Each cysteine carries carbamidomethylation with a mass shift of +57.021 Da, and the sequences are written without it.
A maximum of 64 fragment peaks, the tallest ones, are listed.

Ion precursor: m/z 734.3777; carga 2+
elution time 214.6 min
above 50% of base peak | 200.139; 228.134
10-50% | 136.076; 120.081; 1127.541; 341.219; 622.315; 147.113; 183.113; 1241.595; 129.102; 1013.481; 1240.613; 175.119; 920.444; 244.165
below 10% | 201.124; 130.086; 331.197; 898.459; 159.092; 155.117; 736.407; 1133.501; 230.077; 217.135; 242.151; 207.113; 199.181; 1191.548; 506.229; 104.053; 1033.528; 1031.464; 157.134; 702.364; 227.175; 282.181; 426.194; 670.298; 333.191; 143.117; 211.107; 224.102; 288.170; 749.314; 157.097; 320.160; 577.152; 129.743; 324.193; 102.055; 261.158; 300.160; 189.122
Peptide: NLINDYISGFSPK (0.99)
Mods: none; Calculated mass: 1466.7405 Da; Precursor error: +0.2 ppm; Protein match: Dedicator of cytokinesis protein 11 (DOCK11, Q5JSL3); Protein's organism: Homo sapiens; Residues whose order the peaks leave open: N1-L2, Y6-I7, S8-F10
What each peak is: 120.081 = F immonium; 129.102 = y1-H2O; 130.086 = y1-NH3; 136.076 = Y immonium; 147.113 = y1; 183.113 = int(IS-H2O); 199.181 = int(LI-CO); 200.139 = a2; 201.124 = int(IS); 211.107 = b2-NH3; 227.175 = int(LI); 228.134 = b2; 230.077 = int(ND); 244.165 = y2; 324.193 = b3-NH3; 331.197 = y3; 341.219 = b3; 622.315 = y6; 898.459 = y8; 1013.481 = y9; 1127.541 = y10; 1240.613 = y11

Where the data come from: Material from Homo sapiens was analysed. Experimental condition: material: peripheral blood mononuclear cell nuclear extract; treatment: none (nuclear proteome); extract: nuclear extract, FASP digest; method: label-free, SAX fractionation; fraction: SAX pH 6. Frag. method: HCD.